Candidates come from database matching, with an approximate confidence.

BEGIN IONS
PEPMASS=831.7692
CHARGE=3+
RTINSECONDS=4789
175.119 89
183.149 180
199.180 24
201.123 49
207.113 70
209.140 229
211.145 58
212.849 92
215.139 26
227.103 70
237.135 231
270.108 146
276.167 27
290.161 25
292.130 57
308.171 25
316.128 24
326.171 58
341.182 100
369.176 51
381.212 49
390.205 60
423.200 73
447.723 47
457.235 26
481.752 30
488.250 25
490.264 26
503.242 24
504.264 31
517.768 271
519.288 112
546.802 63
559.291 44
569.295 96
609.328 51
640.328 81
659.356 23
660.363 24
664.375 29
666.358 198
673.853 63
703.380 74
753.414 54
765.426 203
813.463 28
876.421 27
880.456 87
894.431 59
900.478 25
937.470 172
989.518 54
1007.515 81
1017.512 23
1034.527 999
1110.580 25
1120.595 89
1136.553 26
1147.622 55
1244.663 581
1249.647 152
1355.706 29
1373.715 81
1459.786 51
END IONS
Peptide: HVADKLDDLLEPLPGDVFGSVTR
Probability correct: 0.99
Precursor error: -2.1 ppm
Matched intensity: 80%
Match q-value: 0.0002
Protein match: UDP-N-acetylglucosamine diphosphorylase (DPMN_012763, A0A9D4N328)
Residues: 88-110
Species: Dreissena polymorpha
Residues the ladder does not order: H1-V2, K5-L6, G19-V21
Fragment ions:
y(10)	1034.53
y(12)	1244.66
y(10)²⁺	517.77
b(2)	237.14
a(2)	209.14
y(7)	765.43
y(6)	666.36
int. PL-CO	183.15
y(9)	937.47
b(11)	1249.65
int. PGD	270.11
y(5)	519.29
y(1)	175.12
b(10)	1120.60
y(8)	880.46
b(9)	1007.52
y(13)	1373.72
b(4)	423.20
int. EP	227.10
b(12)²⁺	673.85
b(7)²⁺	390.21
b(8)	894.43
int. PL	211.15
int. FGS	292.13
y(11)	1147.62
b(9)-H2O	989.52
b(13)	1459.79
int. PGDV	369.18
int. VT	201.12
b(8)²⁺	447.72
b(9)²⁺	504.26
b(6)	664.38
y(13)-H2O	1355.71
y(2)	276.17
b(8)-H2O	876.42
b(3)	308.17
b(3)-H2O	290.16
y(10)-NH3	1017.51

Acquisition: Sample from Dreissena polymorpha. Peptides were generated by digestion with trypsin. The measurements were made on Q Exactive HF.